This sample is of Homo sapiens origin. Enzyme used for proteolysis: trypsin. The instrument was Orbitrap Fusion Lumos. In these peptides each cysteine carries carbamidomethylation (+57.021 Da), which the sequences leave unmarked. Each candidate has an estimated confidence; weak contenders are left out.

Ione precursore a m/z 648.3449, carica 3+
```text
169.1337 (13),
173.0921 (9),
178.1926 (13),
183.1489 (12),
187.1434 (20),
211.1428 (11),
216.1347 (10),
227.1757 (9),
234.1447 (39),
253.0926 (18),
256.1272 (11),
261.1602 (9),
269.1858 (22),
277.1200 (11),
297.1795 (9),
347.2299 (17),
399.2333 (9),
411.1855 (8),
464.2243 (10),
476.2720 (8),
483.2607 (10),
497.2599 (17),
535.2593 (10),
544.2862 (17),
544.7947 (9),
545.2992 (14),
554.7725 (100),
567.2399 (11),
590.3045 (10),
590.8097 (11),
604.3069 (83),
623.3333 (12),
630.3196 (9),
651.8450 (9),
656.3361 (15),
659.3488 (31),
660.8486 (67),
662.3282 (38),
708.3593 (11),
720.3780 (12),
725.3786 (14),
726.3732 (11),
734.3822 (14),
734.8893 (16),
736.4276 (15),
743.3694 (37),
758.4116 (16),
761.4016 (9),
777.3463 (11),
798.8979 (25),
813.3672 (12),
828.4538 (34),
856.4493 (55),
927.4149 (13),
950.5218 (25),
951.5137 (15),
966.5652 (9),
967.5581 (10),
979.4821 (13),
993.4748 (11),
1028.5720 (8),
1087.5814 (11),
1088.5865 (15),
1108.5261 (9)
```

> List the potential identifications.
RIEEQSLHDVLFELSK
Match probability: 99%

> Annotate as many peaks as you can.
- b9^2, 554.7725
- b10^2, 604.3069
- b11^2, 660.8486
- b7, 856.4493
- y2, 234.1447
- b6, 743.3694
- a7, 828.4538
- b13^2, 798.8979
- y8, 950.5218
- int(HD), 253.0926
- b8^2, 497.2599
- y9^2, 544.2862
- y3, 347.2299
- b12^2 13C, 734.8893
- y6, 736.4276
- b5, 656.3361
- y9 13C, 1088.5865
- b12^2, 734.3822
- b12-H2O^2, 725.3786
- y5, 623.3333
- y9, 1087.5814
- int(FE), 277.1200
- b4-NH3^2, 256.1272
- y2-H2O, 216.1347
- b9, 1108.5261
- b11-H2O^2, 651.8450
- b3, 399.2333
- int(LF), 261.1602
- y4, 476.2720